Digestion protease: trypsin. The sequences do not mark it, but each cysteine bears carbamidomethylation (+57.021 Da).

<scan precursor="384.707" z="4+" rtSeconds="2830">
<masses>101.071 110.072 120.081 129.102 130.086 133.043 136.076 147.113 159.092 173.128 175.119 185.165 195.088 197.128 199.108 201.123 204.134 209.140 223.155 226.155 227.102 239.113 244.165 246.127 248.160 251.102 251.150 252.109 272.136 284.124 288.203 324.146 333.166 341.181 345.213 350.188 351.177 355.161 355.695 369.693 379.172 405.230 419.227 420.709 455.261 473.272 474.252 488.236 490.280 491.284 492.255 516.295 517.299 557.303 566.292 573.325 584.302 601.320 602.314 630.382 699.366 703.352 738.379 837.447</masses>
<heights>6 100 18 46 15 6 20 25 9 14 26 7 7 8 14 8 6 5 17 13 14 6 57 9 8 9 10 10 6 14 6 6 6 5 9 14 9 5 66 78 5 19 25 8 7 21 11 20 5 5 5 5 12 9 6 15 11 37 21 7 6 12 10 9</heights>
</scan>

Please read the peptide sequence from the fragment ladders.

The precursor at m/z 384.707 with charge 4+ has a neutral mass of 1534.799 Da.

y ladder from the C-terminus, baseline water + proton = 19.018:
y1 147.113: +128.095 = K
y2 244.165: +97.052 = P
y3 345.213: +101.048 = T
y? 473.272: +128.059 = a gap, perhaps Q, or A + G
y? 602.314: +129.042 = E
y? 699.366: +97.052 = P
What remains between the final y ion and the whole peptide (MH+)? 836.44 = a gap, left open

The b series goes from the N-terminus, and its starting value is a proton (1.007):
b2 252.109: +251.102 = a gap, perhaps H + N
b3 351.177: +99.068 = V
b4 488.236: +137.059 = H
b5 601.320: +113.084 = L/I
b6 738.379: +137.059 = H
b7 837.447: +99.068 = V

What the steps support is [251.102]VHLHVPE[128.059]TPK; they leave the rest open. L is written for L/I.

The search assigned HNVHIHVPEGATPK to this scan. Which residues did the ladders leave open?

Gap 251.102 -> HN (251.102)
Gap 128.059 -> GA (128.059)
Its calculated mass is 1534.800 Da, and the precursor gives 1534.799.

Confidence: secure
Ion assignments: 110.072 is imm(H); 369.693 is b6^2+; 244.165 is y2; 129.102 is y1-H2O; 601.320 is b5; 147.113 is y1; 419.227 is b7^2+; 602.314 is y6; 473.272 is y5; 488.236 is b4; 223.155 is int(HI-CO); 130.086 is y1-NH3; 573.325 is a5; 227.102 is int(PE); 199.108 is int(TP); 284.124 is int(PEG); 350.188 is y7^2+; 226.155 is y2-H2O; 252.109 is b2; 251.150 is int(HI); 738.379 is b6; 345.213 is y3; 837.447 is b7; 351.177 is b3; 197.128 is int(VP); 455.261 is y5-H2O; 699.366 is y7; 333.166 is b3-H2O; 341.181 is y7-H2O^2+; 355.161 is int(PEGA)